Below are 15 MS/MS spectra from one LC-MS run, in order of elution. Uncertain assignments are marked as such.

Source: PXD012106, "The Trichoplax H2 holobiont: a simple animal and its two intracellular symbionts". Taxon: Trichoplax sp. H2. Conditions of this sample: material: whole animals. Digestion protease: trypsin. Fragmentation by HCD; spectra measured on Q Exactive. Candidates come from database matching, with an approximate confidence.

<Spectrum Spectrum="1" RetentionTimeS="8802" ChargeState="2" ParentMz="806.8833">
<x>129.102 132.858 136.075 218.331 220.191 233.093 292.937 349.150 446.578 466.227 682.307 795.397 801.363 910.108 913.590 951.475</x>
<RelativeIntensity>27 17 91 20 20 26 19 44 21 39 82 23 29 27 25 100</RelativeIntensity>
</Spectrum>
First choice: YGQANQGVITDGFN[Deamidated]K
Reliability: 85%
Annotated peaks:
| m/z | ion |
|---|---|
| 129.102 | y1-H2O |
| 136.075 | immonium Y |
| 349.150 | b3 |
| 466.227 | y4 |
| 682.307 | y6 |
| 795.397 | y7 |
| 801.363 | b8-NH3 |
| 951.475 | y9 |

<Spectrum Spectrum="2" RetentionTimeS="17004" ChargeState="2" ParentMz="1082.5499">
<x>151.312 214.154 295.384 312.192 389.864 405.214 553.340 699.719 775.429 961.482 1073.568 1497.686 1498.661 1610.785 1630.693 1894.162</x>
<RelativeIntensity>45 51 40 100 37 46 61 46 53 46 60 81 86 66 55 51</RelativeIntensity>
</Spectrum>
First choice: QLPTIISDNAGYDSADLITR with an M+1 precursor
Reliability: 60%
Annotated peaks:
| m/z | ion |
|---|---|
| 214.154 | a2 |
| 312.192 | int(LPT) |
| 553.340 | b5 |
| 775.429 | y7 |
| 961.482 | y18++ |
| 1497.686 | y14 |
| 1610.785 | y15 |

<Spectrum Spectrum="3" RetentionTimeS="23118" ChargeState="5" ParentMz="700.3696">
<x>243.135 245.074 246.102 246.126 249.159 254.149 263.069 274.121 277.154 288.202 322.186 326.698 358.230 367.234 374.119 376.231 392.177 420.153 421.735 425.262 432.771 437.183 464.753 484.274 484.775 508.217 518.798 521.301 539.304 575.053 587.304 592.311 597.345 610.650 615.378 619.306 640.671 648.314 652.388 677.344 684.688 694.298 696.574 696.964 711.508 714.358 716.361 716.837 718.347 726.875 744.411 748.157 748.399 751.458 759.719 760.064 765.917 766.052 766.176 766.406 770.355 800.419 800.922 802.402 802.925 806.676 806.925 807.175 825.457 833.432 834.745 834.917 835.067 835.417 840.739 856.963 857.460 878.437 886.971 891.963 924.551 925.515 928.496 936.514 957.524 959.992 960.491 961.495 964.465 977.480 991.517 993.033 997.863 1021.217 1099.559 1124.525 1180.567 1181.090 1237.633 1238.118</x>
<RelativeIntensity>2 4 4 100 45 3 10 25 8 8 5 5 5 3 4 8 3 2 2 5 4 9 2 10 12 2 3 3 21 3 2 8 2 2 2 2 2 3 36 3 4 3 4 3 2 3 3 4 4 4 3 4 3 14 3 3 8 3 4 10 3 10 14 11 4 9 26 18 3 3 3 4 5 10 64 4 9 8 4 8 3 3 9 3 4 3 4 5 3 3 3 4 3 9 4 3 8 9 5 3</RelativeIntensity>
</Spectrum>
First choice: C[Carbamidomethyl]IYAAQRPQLPPVVTHNVVDSDGDLVLNHIR with an M+1 precursor
Reliability: 90%
Annotated peaks:
| m/z | ion |
|---|---|
| 246.126 | a2 |
| 274.121 | b2 |
| 288.202 | y2 |
| 326.698 | y5++ |
| 376.231 | y6++ |
| 425.262 | y3 |
| 432.771 | y7++ |
| 437.183 | b3 |
| 508.217 | b4 |
| 518.798 | y9++ |
| 539.304 | y4 |
| 592.311 | b10-H2O++ |
| 652.388 | y5 |
| 677.344 | y12++ |
| 696.574 | precursor-H2O^5 |
| 726.875 | y13++ |
| 751.458 | y6 |
| 833.432 | y15++ |
| 878.437 | b24+++ |

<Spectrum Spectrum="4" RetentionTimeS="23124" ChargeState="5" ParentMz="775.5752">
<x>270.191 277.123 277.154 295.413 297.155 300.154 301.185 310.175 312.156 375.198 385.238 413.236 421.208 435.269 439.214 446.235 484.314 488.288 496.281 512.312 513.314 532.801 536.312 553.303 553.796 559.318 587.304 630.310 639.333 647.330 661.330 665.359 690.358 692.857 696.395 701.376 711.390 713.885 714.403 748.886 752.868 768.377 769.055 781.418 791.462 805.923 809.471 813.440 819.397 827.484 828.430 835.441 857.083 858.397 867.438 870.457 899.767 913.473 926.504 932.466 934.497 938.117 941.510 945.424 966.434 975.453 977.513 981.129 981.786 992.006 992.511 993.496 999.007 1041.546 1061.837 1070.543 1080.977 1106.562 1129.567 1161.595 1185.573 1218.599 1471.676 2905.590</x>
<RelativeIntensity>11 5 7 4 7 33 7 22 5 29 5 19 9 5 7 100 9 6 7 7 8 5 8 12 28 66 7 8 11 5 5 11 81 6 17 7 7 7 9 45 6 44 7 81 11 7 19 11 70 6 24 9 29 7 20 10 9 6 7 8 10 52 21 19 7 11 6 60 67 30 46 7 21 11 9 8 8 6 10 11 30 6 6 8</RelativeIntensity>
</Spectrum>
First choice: LRPGEIDPNPENKPARPDPIDMDEDEIEMLAEAR with an M+1 precursor
Reliability: 90%
Annotated peaks:
| m/z | ion |
|---|---|
| 270.191 | b2 |
| 277.154 | b5++ |
| 300.154 | int(GEI) |
| 375.198 | y3 |
| 446.235 | y4 |
| 553.303 | b5 |
| 559.318 | y5 |
| 690.358 | y6 |
| 781.418 | b7 |
| 805.923 | b15-H2O++ |
| 819.397 | y7 |
| 899.767 | b24+++ |
| 938.117 | b25+++ |
| 941.510 | b17++ |
| 981.129 | b26+++ |
| 992.511 | b9 |
| 999.007 | b18++ |
| 1061.837 | b28+++ |
| 1161.595 | b21++ |
| 1218.599 | b11 |

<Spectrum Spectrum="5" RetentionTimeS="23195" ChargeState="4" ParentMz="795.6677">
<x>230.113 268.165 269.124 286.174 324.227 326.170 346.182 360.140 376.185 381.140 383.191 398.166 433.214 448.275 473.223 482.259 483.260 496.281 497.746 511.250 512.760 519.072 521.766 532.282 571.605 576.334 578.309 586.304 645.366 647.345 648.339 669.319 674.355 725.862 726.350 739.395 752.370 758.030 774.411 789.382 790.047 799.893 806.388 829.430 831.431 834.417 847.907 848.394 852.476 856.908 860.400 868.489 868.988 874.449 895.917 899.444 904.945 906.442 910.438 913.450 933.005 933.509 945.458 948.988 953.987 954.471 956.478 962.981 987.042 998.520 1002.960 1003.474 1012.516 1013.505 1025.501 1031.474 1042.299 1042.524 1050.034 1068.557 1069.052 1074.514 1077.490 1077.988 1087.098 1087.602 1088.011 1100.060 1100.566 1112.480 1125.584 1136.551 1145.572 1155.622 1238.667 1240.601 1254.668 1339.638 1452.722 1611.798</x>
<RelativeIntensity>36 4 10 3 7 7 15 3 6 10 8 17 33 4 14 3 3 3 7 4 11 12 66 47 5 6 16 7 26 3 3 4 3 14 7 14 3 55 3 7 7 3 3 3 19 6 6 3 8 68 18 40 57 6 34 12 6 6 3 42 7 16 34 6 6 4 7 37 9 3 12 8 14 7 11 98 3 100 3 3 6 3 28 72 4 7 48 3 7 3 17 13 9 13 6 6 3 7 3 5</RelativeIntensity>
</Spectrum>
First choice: ITEELKDAHEGNIFDLVVLPNGEIVSGGGR with an M+1 precursor
Reliability: 99%
Annotated peaks:
| m/z | ion |
|---|---|
| 269.124 | int(PNG) |
| 326.170 | b3-H2O |
| 346.182 | y4 |
| 360.140 | int(TEE) |
| 376.185 | int(IFD) |
| 398.166 | int(PNGE) |
| 433.214 | y5 |
| 473.223 | b4 |
| 511.250 | int(PNGEI) |
| 512.760 | y11-H2O++ |
| 521.766 | y11++ |
| 532.282 | y6 |
| 571.605 | b15+++ |
| 578.309 | y12++ |
| 586.304 | b5 |
| 645.366 | y7 |
| 669.319 | b12++ |
| 725.862 | b13++ |
| 774.411 | y8 |
| 829.430 | b7 |
| 831.431 | y9 |
| 847.907 | b15-H2O++ |
| 848.394 | b15-NH3++ |
| 856.908 | b15++ |
| 904.945 | b16-NH3++ |
| 913.450 | b16++ |
| 953.987 | b17-H2O++ |
| 954.471 | b17-NH3++ |
| 962.981 | b17++ |
| 998.520 | y20-NH3++ |
| 1012.516 | b18++ |
| 1025.501 | y11-NH3 |
| 1042.524 | y11 |
| 1069.052 | b19++ |
| 1254.668 | y13 |

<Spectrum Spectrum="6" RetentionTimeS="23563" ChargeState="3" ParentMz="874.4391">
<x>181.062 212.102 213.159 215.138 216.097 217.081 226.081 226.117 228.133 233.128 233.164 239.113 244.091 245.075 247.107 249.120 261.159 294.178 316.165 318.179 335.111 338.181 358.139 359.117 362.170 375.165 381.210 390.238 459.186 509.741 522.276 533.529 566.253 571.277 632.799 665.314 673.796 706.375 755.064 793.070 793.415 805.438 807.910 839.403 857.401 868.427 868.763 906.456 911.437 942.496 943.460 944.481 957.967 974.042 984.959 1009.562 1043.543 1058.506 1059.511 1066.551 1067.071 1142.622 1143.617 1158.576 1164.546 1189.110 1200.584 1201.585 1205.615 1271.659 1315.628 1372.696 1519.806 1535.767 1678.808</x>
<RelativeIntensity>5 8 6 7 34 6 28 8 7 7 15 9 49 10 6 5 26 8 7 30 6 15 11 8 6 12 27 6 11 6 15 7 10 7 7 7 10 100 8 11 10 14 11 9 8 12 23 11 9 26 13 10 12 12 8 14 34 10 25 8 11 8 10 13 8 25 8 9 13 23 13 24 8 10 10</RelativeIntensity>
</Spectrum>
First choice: NEDEDAANKLYTLVTHVPVESFK with an M+2 precursor
Reliability: 85%
Annotated peaks:
| m/z | ion |
|---|---|
| 216.097 | a2 |
| 226.081 | b2-H2O |
| 244.091 | b2 |
| 294.178 | y2 |
| 338.181 | int(VTH) |
| 359.117 | b3 |
| 381.210 | y3 |
| 522.276 | y9++ |
| 673.796 | b12-H2O++ |
| 706.375 | y6 |
| 805.438 | y7 |
| 839.403 | b15++ |
| 942.496 | y8 |
| 1043.543 | y9 |
| 1142.622 | y10 |
| 1143.617 | y10 iso1 |
| 1519.806 | y13 |

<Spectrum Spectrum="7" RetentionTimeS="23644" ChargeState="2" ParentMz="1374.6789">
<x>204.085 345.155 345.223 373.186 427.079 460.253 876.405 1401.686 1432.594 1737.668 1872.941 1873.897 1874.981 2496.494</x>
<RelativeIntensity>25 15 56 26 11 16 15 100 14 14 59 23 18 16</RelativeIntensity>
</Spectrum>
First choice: EGNLSDLFPFQVPGTTNVVSADN[Deamidated]GIR
Reliability: 60%
Annotated peaks:
| m/z | ion |
|---|---|
| 345.223 | y3 |
| 373.186 | int(PFQ) |
| 460.253 | y4 |
| 876.405 | b8 |
| 1401.686 | y14 |
| 1872.941 | y18 |

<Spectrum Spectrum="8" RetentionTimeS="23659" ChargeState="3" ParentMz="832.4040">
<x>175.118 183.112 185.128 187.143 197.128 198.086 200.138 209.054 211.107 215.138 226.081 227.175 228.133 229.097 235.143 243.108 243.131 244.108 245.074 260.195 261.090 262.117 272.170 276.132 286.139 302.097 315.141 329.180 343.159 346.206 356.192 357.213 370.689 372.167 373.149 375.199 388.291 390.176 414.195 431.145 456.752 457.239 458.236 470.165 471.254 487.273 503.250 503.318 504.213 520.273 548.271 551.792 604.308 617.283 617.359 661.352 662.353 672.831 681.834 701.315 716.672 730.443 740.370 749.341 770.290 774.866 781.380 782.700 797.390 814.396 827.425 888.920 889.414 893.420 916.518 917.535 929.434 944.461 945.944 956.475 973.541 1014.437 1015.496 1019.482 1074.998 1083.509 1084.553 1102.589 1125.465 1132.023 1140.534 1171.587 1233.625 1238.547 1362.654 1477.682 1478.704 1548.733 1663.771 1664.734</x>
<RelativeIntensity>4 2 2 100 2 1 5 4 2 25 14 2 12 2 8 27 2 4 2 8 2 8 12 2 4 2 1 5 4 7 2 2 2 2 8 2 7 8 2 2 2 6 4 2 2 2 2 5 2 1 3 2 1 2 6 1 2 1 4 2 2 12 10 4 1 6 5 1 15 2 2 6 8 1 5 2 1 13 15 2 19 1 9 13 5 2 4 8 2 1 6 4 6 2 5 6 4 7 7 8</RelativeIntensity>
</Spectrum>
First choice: TLNQFNLDADEMEGWLNDKLK with an M+1 precursor
Reliability: 99%
Annotated peaks:
| m/z | ion |
|---|---|
| 187.143 | a2 |
| 197.128 | b2-H2O |
| 200.138 | int(LN-CO) |
| 215.138 | b2 |
| 228.133 | int(LN) |
| 243.108 | int(NQ) |
| 244.108 | int(GW) |
| 245.074 | int(DE) |
| 260.195 | y2 |
| 261.090 | int(EM) |
| 262.117 | int(FN) |
| 276.132 | int(QF) |
| 302.097 | int(DAD) |
| 329.180 | b3 |
| 343.159 | int(NLD) |
| 356.192 | int(LNQ) |
| 357.213 | y6-NH3++ |
| 373.149 | int(EGW) |
| 375.199 | int(FNL) |
| 388.291 | y3 |
| 390.176 | int(NQF) |
| 414.195 | int(NLDA) |
| 457.239 | b4 |
| 471.254 | int(LNDK) |
| 487.273 | y8++ |
| 503.318 | y4 |
| 551.792 | y9++ |
| 604.308 | b5 |
| 617.359 | y5 |
| 672.831 | y11-H2O++ |
| 681.834 | y11++ |
| 701.315 | b6-NH3 |
| 730.443 | y6 |
| 774.866 | y13++ |
| 814.396 | b7-NH3 |
| 888.920 | y15++ |
| 889.414 | y15++ iso1 |
| 916.518 | y7 |
| 929.434 | b8-NH3 |
| 945.944 | y16++ |
| 973.541 | y8 |
| 1019.482 | y17++ |
| 1074.998 | y18-NH3++ |
| 1083.509 | y18++ |
| 1102.589 | y9 |
| 1132.023 | y19-NH3++ |
| 1140.534 | y19++ |
| 1233.625 | y10 |
| 1362.654 | y11 |
| 1477.682 | y12 |
| 1548.733 | y13 |
| 1663.771 | y14 |

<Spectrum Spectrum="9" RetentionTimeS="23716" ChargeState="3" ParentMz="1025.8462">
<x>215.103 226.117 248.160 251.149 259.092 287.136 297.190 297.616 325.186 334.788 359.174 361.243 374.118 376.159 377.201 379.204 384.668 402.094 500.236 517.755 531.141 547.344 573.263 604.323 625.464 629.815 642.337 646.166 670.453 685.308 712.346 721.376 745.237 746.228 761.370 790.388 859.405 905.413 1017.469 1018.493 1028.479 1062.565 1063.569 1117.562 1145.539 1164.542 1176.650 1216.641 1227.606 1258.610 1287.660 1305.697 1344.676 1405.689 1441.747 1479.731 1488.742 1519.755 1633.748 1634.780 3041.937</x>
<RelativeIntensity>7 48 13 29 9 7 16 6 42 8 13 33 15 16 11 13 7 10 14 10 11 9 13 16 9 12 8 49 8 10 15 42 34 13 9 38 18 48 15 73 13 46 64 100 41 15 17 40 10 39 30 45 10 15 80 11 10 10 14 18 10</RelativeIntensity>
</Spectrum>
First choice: IHQFDAFSAQLFGGNPGAVVLDADNLTEK with an M+1 precursor
Reliability: 98%
Annotated peaks:
| m/z | ion |
|---|---|
| 226.117 | int(PGA) |
| 251.149 | b2 |
| 325.186 | int(PGAV) |
| 376.159 | int(FGGN) |
| 377.201 | y3 |
| 379.204 | b3 |
| 500.236 | b9-H2O++ |
| 573.263 | b10++ |
| 604.323 | y5 |
| 629.815 | b11++ |
| 712.346 | b6 |
| 721.376 | y14++ |
| 790.388 | y7 |
| 859.405 | b7 |
| 905.413 | y8 |
| 1017.469 | b9 |
| 1018.493 | y9 |
| 1117.562 | y10 |
| 1145.539 | b10 |
| 1216.641 | y11 |
| 1227.606 | b24-NH3++ |
| 1258.610 | b11 |
| 1287.660 | y12 |
| 1344.676 | y13 |
| 1405.689 | b12 |
| 1441.747 | y14 |
| 1519.755 | b14 |
| 1633.748 | b15 |

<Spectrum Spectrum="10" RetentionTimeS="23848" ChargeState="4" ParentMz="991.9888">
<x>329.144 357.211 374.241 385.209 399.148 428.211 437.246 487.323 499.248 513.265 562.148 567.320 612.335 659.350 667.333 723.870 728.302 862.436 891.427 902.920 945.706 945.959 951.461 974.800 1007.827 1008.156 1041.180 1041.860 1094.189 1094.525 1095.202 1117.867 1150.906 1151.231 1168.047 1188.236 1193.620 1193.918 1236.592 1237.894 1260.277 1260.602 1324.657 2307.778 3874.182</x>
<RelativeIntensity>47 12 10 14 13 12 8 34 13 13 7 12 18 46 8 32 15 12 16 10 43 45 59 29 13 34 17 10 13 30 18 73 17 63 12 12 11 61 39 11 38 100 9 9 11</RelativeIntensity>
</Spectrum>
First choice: AIAEQVAC[Carbamidomethyl]VVAPNRDIEHIEEGDEPREFWDILGGK with an M+2 precursor
Reliability: 75%
Close rivals: AIAEQVAC[Carbamidomethyl]VVAPN[Deamidated]RDIEHIEEGDEPREFWDILGGK with an M+1 precursor (prob. 15%)
The extra dalton could be deamidation or an isotope peak.
Annotated peaks for the leading candidate:
| m/z | ion |
|---|---|
| 329.144 | int(AEQ) |
| 357.211 | y4-NH3 |
| 374.241 | y4 |
| 385.209 | b4 |
| 399.148 | int(GDEP) |
| 428.211 | int(AEQV) |
| 487.323 | y5 |
| 513.265 | b5 |
| 612.335 | b6 |
| 659.350 | y11++ |
| 723.870 | y12++ |
| 974.800 | y25+++ |
| 1007.827 | y26+++ |
| 1008.156 | y26+++ iso1 |
| 1094.189 | y28+++ |
| 1094.525 | y28+++ iso1 |
| 1117.867 | y29+++ |
| 1150.906 | y30+++ |
| 1151.231 | y30+++ iso1 |
| 1236.592 | y32+++ |
| 1260.277 | y33+++ |
| 1260.602 | y33+++ iso1 |

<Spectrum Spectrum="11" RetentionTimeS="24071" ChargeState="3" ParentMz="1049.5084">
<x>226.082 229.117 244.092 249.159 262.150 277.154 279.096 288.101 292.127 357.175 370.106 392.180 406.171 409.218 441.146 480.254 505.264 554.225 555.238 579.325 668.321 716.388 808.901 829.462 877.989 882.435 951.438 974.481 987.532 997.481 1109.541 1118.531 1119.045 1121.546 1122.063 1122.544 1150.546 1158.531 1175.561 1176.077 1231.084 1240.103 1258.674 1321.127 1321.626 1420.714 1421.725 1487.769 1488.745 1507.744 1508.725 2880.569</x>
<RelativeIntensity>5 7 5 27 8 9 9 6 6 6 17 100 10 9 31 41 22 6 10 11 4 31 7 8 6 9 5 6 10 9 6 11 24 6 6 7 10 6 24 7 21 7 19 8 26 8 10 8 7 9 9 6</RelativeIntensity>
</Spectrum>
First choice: IDYLYQNELTEFENDGTLSALHVAFSR with an M+1 precursor
Reliability: 95%
Annotated peaks:
| m/z | ion |
|---|---|
| 226.082 | int(NE-H2O) |
| 229.117 | b2 |
| 244.092 | int(NE) |
| 249.159 | int(YL-CO) |
| 262.150 | y2 |
| 277.154 | int(YL) |
| 279.096 | int(DY) |
| 292.127 | int(YQ) |
| 357.175 | int(NEL) |
| 392.180 | b3 |
| 406.171 | int(YQN) |
| 409.218 | y3 |
| 480.254 | y4 |
| 505.264 | b4 |
| 555.238 | int(DYLY) |
| 579.325 | y5 |
| 668.321 | b5 |
| 716.388 | y6 |
| 808.901 | y15++ |
| 829.462 | y7 |
| 882.435 | y16++ |
| 987.532 | y9 |
| 997.481 | y18++ |
| 1109.541 | y20-H2O++ |
| 1118.531 | y20++ |
| 1175.561 | y21++ |
| 1231.084 | y22-NH3++ |
| 1258.674 | y12 |
| 1321.127 | y23++ |
| 1321.626 | y23++ iso1 |
| 1487.769 | y14 |

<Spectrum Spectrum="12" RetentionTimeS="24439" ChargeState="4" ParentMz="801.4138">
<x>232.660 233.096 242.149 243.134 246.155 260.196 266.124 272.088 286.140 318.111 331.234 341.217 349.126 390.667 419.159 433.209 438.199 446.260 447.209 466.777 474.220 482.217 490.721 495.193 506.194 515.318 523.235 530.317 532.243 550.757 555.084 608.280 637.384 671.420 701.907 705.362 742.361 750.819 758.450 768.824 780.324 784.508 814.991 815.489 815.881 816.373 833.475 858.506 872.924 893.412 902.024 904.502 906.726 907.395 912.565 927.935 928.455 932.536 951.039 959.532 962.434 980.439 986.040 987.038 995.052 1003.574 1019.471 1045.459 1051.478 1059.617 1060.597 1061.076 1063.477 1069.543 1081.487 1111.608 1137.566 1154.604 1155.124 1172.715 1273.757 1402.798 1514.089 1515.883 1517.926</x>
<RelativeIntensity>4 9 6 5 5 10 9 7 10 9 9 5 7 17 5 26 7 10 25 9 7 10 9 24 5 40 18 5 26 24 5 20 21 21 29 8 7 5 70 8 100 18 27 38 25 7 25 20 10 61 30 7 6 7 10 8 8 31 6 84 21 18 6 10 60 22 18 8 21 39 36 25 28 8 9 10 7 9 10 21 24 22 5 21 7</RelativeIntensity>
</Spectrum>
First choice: NDHQLGDISTMADSSIIETLFQLRPASLK with an M+2 precursor
Reliability: 99%
Annotated peaks:
| m/z | ion |
|---|---|
| 233.096 | int(TM) |
| 242.149 | int(QL) |
| 243.134 | int(IE) |
| 260.196 | y2 |
| 266.124 | int(HQ) |
| 286.140 | int(LGD) |
| 318.111 | int(MAD) |
| 349.126 | b3-H2O |
| 390.667 | b7++ |
| 419.159 | int(TMAD) |
| 433.209 | int(ISTM) |
| 438.199 | b8-H2O++ |
| 447.209 | b8++ |
| 482.217 | b9-NH3++ |
| 490.721 | b9++ |
| 495.193 | b4 |
| 515.318 | y5 |
| 530.317 | y9++ |
| 532.243 | b10-H2O++ |
| 608.280 | b5 |
| 637.384 | y11++ |
| 671.420 | y6 |
| 701.907 | y12++ |
| 758.450 | y13++ |
| 780.324 | b7 |
| 784.508 | y7 |
| 814.991 | y14++ |
| 815.489 | y14++ iso1 |
| 858.506 | y15++ |
| 893.412 | b8 |
| 902.024 | y16++ |
| 912.565 | y8 |
| 928.455 | b25+++ |
| 959.532 | y17++ |
| 962.434 | b9-H2O |
| 980.439 | b9 |
| 986.040 | y18-H2O++ |
| 995.052 | y18++ |
| 1059.617 | y9 |
| 1063.477 | b10-H2O |
| 1081.487 | b10 |
| 1154.604 | y21++ |
| 1172.715 | y10 |
| 1273.757 | y11 |
| 1402.798 | y12 |
| 1515.883 | y13 |

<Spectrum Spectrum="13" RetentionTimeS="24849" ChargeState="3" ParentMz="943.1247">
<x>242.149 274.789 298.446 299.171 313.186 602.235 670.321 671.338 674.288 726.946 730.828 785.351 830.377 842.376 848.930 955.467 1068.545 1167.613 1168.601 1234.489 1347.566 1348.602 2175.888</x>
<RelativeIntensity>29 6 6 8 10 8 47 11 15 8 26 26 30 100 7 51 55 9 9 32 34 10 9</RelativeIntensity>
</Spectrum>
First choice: AAGGDETWTTEDILQAVIIGDSFNFR with an M+1 precursor
Reliability: 90%
Annotated peaks:
| m/z | ion |
|---|---|
| 242.149 | int(LQ) |
| 299.171 | int(QAV) |
| 313.186 | int(LQA) |
| 602.235 | b7 |
| 670.321 | y5 |
| 785.351 | y6 |
| 842.376 | y7 |
| 955.467 | y8 |
| 1068.545 | y9 |
| 1167.613 | y10 |
| 1234.489 | b12 |
| 1347.566 | b13 |

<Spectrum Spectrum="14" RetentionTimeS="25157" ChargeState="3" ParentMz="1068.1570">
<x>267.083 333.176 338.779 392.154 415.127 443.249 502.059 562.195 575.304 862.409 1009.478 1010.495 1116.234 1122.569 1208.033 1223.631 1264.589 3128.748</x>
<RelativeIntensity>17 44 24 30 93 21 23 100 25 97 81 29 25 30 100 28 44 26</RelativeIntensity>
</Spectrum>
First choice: NNYYGAESASMSPLESLYTLFGETLEGEK with an M+2 precursor
Reliability: 85%
Annotated peaks:
| m/z | ion |
|---|---|
| 333.176 | y3 |
| 392.154 | b3 |
| 443.249 | int(LESL) |
| 575.304 | y5 |
| 862.409 | y8 |
| 1009.478 | y9 |
| 1122.569 | y10 |
| 1223.631 | y11 |

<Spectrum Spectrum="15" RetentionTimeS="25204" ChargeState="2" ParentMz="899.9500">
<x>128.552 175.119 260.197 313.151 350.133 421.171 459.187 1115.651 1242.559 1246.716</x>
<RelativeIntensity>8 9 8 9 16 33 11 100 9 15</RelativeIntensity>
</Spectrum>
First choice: SDFAMMPIILEDFLR with an M+1 precursor
Reliability: 90%
Annotated peaks:
| m/z | ion |
|---|---|
| 175.119 | y1 |
| 350.133 | b3 |
| 421.171 | b4 |
| 1115.651 | y9 |